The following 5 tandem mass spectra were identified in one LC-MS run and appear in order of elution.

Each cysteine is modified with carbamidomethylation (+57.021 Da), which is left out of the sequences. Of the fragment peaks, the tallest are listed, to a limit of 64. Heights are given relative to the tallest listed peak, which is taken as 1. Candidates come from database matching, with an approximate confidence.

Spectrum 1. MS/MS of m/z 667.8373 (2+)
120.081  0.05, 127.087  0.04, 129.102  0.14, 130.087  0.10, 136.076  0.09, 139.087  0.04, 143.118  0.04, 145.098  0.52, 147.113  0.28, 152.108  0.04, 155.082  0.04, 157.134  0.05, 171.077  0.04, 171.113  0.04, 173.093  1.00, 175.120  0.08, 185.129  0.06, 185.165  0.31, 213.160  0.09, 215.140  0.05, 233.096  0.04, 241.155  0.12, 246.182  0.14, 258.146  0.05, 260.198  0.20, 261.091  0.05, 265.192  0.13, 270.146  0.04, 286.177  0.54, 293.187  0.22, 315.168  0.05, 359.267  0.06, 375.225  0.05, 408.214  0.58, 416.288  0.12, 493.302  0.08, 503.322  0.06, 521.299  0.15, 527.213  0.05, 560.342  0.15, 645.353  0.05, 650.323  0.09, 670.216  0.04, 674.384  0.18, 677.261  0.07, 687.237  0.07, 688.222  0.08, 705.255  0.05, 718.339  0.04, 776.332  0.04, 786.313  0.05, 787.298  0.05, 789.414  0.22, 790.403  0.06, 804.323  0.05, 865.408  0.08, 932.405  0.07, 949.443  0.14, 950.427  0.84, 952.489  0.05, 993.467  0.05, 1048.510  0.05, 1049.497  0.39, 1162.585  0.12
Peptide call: TALVCDN[+0.9840]GSGLVK
How sure: 98%
Calculated monoisotopic mass: 1333.6548 Da
Intensity explained: 59%
Cleavages seen: 10 of 12
Precursor neutral mass: 1333.660 Da
Annotation:
* 129.102 = y1-H2O
* 130.087 = y1-NH3
* 143.118 = GL-CO internal
* 145.098 = a2
* 147.113 = y1
* 155.082 = b2-H2O
* 157.134 = AL-CO internal
* 171.113 = GL internal
* 173.093 = b2
* 185.129 = AL internal
* 185.165 = LV-CO internal
* 213.160 = LV internal
* 246.182 = y2
* 258.146 = SGL internal
* 286.177 = b3
* 315.168 = GSGL internal
* 359.267 = y3
* 416.288 = y4
* 503.322 = y5
* 560.342 = y6
* 790.403 = y8
* 950.427 = y9
* 1049.497 = y10
* 1162.585 = y11

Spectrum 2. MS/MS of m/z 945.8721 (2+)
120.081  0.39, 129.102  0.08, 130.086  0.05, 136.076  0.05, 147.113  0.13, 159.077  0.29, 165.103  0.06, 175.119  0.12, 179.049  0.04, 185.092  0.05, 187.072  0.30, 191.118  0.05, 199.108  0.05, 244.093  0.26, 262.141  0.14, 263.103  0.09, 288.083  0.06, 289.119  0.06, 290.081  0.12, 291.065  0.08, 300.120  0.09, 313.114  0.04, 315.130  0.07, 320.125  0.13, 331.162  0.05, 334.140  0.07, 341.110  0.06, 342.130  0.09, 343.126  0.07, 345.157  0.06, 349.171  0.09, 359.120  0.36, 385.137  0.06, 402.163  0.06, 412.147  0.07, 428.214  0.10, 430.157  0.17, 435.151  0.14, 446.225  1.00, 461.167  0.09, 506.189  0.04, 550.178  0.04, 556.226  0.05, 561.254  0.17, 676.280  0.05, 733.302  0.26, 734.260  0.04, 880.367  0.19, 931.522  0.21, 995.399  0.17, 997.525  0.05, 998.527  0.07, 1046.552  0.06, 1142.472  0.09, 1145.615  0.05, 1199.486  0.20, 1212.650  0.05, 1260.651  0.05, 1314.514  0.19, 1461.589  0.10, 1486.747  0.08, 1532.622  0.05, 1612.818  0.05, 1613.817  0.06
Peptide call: DAGDAFDGFDFGDDPSDK
How sure: 99%
Calculated monoisotopic mass: 1889.7228 Da
Intensity explained: 76%
Cleavages seen: 16 of 17
Organism: Homo sapiens
Precursor neutral mass: 1889.730 Da
Annotation:
* 120.081 = Imm-F
* 129.102 = y1-H2O
* 130.086 = y1-NH3
* 147.113 = y1
* 159.077 = a2
* 185.092 = PS internal
* 187.072 = b2
* 244.093 = b3
* 262.141 = y2
* 263.103 = FD internal
* 288.083 = GDD internal
* 300.120 = DPS internal
* 315.130 = AGDA internal
* 320.125 = FDG internal
* 331.162 = y3-H2O
* 334.140 = DAF internal
* 341.110 = b4-H2O
* 349.171 = y3
* 359.120 = b4
* 385.137 = GDDP internal
* 402.163 = a5
* 412.147 = b5-H2O
* 428.214 = y4-H2O
* 430.157 = b5
* 435.151 = DGFD internal
* 446.225 = y4
* 561.254 = y5
* 676.280 = y6
* 733.302 = y7
* 880.367 = y8
* 995.399 = y9
* 1142.472 = y10
* 1199.486 = y11
* 1314.514 = y12
* 1461.589 = y13
* 1532.622 = y14

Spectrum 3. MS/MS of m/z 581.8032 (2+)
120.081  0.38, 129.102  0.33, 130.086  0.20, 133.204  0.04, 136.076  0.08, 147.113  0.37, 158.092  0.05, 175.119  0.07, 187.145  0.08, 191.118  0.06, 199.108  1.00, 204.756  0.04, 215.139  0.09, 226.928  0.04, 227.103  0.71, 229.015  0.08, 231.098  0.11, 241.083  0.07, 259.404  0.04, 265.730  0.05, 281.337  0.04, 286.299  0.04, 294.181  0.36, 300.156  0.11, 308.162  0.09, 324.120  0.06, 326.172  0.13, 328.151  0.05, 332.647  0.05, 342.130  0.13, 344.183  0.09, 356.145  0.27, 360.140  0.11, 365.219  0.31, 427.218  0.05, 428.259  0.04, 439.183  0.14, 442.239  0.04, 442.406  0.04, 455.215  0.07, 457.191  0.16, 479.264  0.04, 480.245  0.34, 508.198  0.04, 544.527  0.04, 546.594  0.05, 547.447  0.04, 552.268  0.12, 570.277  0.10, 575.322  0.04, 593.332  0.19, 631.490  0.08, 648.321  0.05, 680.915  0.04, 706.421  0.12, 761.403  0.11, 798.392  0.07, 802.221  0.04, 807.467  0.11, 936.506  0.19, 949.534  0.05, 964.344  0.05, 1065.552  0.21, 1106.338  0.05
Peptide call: PEETILN[+0.9840]AFK
How sure: 99%
Calculated monoisotopic mass: 1161.5918 Da
Intensity explained: 78%
Cleavages seen: 9 of 9
Organism: Homo sapiens
Precursor neutral mass: 1161.592 Da
Annotation:
* 120.081 = Imm-F
* 129.102 = y1-H2O
* 130.086 = y1-NH3
* 147.113 = y1
* 187.145 = TI-CO internal
* 199.108 = a2
* 215.139 = TI internal
* 227.103 = b2
* 231.098 = ET internal
* 294.181 = y2
* 300.156 = LN[+0.9840]A internal
* 326.172 = ETI-H2O internal
* 328.151 = a3
* 342.130 = EET-H2O internal
* 344.183 = ETI internal
* 356.145 = b3
* 360.140 = EET internal
* 365.219 = y3
* 439.183 = b4-H2O
* 457.191 = b4
* 480.245 = y4
* 552.268 = b5-H2O
* 570.277 = b5
* 593.332 = y5
* 706.421 = y6
* 798.392 = b7
* 807.467 = y7
* 936.506 = y8
* 1065.552 = y9

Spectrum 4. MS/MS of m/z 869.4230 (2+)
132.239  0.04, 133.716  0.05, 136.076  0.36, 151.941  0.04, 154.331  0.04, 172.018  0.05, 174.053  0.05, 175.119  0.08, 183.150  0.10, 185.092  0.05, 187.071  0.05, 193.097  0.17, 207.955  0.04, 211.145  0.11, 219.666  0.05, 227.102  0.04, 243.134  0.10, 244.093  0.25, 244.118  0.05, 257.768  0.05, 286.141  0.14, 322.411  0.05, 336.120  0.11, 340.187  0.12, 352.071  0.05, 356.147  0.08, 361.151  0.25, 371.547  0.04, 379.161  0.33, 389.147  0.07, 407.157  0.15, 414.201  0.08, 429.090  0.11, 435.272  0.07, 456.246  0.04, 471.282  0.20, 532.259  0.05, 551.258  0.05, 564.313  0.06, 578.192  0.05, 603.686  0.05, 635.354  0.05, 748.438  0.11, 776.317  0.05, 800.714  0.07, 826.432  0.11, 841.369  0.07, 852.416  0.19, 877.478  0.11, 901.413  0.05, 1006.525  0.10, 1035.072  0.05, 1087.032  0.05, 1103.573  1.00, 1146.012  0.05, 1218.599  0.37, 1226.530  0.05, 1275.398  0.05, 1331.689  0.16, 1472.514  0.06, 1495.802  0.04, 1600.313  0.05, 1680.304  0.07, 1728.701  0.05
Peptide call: ADGYIDPEELAEIFR
How sure: 99%
Calculated monoisotopic mass: 1736.8257 Da
Intensity explained: 53%
Cleavages seen: 12 of 14
Organism: Homo sapiens
Precursor neutral mass: 1736.831 Da
Annotation:
* 136.076 = Imm-Y
* 175.119 = y1
* 187.071 = b2
* 227.102 = PE internal
* 243.134 = EL internal
* 244.093 = b3
* 336.120 = DGY internal
* 356.147 = PEE internal
* 379.161 = a4
* 389.147 = b4-H2O
* 407.157 = b4
* 435.272 = y3
* 564.313 = y4
* 635.354 = y5
* 748.438 = y6
* 877.478 = y7
* 1006.525 = y8
* 1103.573 = y9
* 1218.599 = y10
* 1331.689 = y11

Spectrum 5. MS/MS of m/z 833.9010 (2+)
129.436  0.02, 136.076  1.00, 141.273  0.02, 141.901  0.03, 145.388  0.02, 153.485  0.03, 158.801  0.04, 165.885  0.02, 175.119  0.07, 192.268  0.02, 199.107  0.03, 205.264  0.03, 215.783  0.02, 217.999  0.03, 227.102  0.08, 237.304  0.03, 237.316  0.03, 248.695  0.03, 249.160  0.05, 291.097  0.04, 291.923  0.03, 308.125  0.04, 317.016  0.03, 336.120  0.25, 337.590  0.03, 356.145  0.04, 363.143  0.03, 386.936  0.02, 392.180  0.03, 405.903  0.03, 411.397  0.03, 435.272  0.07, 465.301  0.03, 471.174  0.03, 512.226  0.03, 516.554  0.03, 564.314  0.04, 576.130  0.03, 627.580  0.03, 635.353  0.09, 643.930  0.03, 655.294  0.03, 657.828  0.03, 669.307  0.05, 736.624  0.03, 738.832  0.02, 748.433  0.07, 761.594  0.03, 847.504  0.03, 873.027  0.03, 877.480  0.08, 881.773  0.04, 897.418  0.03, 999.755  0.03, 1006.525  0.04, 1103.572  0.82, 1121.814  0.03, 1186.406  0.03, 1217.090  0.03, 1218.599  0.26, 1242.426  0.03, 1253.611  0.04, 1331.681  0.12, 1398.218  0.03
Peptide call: DGYIDPEELAEIFR
How sure: 99%
Calculated monoisotopic mass: 1665.7886 Da
Intensity explained: 72%
Cleavages seen: 10 of 13
Organism: Homo sapiens
Precursor neutral mass: 1665.787 Da
Annotation:
* 136.076 = Imm-Y
* 175.119 = y1
* 199.107 = PE-CO internal
* 227.102 = PE internal
* 308.125 = a3
* 336.120 = b3
* 356.145 = PEE internal
* 392.180 = YID internal
* 435.272 = y3
* 471.174 = DPEE internal
* 564.314 = y4
* 635.353 = y5
* 657.828 = y11-NH3²⁺
* 669.307 = PEELAE internal
* 748.433 = y6
* 877.480 = y7
* 1006.525 = y8
* 1103.572 = y9
* 1218.599 = y10
* 1331.681 = y11

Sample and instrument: The sample is from Homo sapiens. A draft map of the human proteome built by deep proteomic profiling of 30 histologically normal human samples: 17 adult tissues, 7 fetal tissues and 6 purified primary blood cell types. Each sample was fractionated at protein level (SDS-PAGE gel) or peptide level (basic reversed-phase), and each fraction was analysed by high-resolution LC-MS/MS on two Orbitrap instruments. Experimental condition: clinical group: histologically normal; time: adult; material: esophagus; extract: basic reversed-phase peptide fractionation; method: basic reversed-phase fractionation, LTQ Orbitrap Elite; fraction: 11. The technique used to fragment the peptides was HCD.